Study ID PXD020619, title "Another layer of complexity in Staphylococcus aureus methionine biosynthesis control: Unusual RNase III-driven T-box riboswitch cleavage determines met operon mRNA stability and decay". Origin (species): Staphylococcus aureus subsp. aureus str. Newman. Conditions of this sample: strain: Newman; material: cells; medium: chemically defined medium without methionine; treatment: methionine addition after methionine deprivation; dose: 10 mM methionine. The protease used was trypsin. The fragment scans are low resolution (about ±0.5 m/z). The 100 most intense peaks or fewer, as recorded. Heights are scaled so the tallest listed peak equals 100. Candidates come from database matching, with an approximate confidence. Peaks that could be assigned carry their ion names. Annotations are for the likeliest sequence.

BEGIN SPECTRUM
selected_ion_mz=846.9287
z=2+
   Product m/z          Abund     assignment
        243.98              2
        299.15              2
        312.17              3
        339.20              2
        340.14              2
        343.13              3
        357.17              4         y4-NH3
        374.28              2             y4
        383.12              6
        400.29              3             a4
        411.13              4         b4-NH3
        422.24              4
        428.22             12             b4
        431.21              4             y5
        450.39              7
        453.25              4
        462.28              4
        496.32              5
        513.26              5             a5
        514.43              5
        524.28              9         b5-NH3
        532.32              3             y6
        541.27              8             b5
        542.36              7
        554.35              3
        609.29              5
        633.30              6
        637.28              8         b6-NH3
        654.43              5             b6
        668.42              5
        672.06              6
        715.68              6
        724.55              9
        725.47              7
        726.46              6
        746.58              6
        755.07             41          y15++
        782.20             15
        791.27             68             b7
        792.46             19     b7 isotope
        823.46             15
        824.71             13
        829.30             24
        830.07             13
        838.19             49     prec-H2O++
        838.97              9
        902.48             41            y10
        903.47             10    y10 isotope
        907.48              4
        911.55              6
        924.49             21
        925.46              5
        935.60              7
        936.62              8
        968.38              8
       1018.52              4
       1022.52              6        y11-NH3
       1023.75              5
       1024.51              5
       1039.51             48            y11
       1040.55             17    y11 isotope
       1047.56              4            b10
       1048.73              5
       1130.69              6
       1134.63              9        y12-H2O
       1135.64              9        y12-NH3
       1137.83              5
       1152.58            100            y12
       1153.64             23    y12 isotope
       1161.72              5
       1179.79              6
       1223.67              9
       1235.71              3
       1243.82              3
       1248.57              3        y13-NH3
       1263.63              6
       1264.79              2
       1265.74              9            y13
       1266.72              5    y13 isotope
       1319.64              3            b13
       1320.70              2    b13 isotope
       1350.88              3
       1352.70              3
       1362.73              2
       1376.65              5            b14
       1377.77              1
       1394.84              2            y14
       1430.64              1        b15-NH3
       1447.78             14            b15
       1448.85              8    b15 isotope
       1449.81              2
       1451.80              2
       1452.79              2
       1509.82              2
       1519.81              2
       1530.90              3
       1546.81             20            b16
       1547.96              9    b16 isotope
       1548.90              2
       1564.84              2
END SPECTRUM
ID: LANEILDAANNTGGAVK with a sodium ion in place of a proton (+21.982 Da); the site is not settled [90%]
From protein: Small ribosomal subunit protein uS7 (rpsG, A6QEJ8); Protein's organism: Staphylococcus aureus; Neutral mass: 1691.843 Da